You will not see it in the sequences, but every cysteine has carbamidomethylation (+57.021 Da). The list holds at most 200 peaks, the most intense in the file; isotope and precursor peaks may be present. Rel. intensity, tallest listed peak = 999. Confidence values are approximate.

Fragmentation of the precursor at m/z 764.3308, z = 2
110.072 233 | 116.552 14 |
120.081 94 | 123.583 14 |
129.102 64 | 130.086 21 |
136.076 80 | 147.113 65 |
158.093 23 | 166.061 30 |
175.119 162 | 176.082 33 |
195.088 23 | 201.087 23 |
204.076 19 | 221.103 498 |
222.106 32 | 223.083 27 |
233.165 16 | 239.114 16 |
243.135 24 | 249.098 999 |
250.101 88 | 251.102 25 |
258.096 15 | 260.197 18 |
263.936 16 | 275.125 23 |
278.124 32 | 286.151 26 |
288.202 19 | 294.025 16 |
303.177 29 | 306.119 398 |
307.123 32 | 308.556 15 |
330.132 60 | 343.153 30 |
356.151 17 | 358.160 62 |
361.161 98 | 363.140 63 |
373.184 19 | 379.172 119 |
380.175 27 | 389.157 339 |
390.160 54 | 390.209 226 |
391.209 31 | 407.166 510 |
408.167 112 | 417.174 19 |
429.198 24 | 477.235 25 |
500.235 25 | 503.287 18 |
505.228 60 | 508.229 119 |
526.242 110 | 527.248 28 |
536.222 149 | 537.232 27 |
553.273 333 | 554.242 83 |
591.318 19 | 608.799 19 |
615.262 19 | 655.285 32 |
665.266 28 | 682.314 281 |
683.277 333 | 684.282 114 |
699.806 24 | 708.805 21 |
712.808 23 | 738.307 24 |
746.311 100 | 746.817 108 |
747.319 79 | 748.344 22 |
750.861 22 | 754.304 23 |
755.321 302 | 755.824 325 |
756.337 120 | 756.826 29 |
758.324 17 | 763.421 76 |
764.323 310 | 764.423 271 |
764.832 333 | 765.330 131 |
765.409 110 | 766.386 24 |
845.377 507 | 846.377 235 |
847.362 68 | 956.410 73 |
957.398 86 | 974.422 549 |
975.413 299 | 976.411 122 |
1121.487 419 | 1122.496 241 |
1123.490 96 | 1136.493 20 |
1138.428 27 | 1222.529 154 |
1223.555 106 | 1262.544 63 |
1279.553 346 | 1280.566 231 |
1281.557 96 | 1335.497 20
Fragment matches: 175.119 (y(1)), 303.177 (y(2)), 390.209 (y(3)), 553.273 (y(4)), 682.314 (y(5)), 845.377 (y(6)), 974.422 (y(7)), 1121.487 (y(8)), 1222.529 (y(9)), 1279.553 (y(10)), 708.805 (y(11)^2+), 249.098 (b(2)), 306.119 (b(3)), 407.166 (b(4)), 683.277 (b(6)), 158.093 (y(1)-NH3), 286.151 (y(2)-NH3), 373.184 (y(3)-NH3), 956.410 (y(7)-H2O), 957.398 (y(7)-NH3), 699.806 (y(11)-H2O^2+), 389.157 (b(4)-H2O), 536.222 (b(5)-H2O), 665.266 (b(6)-H2O), 221.103 (a(2)), 278.124 (a(3)), 379.172 (a(4)), 655.285 (a(6)), 755.321 (precursor-H2O^2+), 764.323 (precursor^2+), 195.088 (int(HG)), 251.102 (int(YS)), 110.072 (imm(H)), 120.081 (imm(F)), 136.076 (imm(Y)), 222.106 (a(2) isotope), 250.101 (b(2) isotope), 307.123 (b(3) isotope), 380.175 (a(4) isotope), 390.160 (b(4)-H2O isotope), 391.209 (y(3) isotope), 408.167 (b(4) isotope), 684.282 (b(6) isotope), 755.824 (precursor-H2O^2+ isotope), 764.832 (precursor^2+ isotope), 765.330 (precursor^2+ 2nd isotope), 846.377 (y(6) isotope), 1122.496 (y(8) isotope), 1123.490 (y(8) 2nd isotope), 1280.566 (y(10) isotope)
Candidates:
- (pyro)-QHGTFEYEYSQR, near certain
Chemical formula: C68H90N18O23; Precursor mass error: +2.9 ppm; Explained intensity: 75%; Backbone bonds with an ion: 11 of 11; Species: Homo sapiens; Measured neutral mass: 1526.647 Da; Stretches of unproven order: none

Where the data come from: Derived from Homo sapiens. Sample details: material: peripheral blood mononuclear cell nuclear extract; treatment: none (nuclear proteome); extract: nuclear extract, FASP digest; method: label-free, SAX fractionation; fraction: SAX pH 5. Precursors were fragmented using HCD.